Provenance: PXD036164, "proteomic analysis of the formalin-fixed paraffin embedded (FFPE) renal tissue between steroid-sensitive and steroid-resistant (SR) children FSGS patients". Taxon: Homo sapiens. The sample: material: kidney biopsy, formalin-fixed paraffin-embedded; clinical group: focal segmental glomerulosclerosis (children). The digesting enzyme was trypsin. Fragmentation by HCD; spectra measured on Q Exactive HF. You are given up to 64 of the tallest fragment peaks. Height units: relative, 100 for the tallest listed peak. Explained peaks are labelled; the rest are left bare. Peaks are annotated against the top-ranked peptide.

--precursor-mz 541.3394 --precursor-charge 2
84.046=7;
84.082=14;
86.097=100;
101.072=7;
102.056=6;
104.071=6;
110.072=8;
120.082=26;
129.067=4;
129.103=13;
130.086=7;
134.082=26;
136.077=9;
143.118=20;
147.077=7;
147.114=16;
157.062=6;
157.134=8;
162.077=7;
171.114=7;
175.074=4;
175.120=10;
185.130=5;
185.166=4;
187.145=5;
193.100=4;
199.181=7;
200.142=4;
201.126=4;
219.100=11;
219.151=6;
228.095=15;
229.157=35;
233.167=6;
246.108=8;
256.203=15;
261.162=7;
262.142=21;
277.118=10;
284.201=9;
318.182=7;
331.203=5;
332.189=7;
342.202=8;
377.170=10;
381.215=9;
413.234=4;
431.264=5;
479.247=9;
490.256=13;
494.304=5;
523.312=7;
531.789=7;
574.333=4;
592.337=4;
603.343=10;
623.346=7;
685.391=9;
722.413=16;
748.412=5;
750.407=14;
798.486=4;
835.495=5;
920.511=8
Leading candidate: unidentified
Observed mass: 1080.664 Da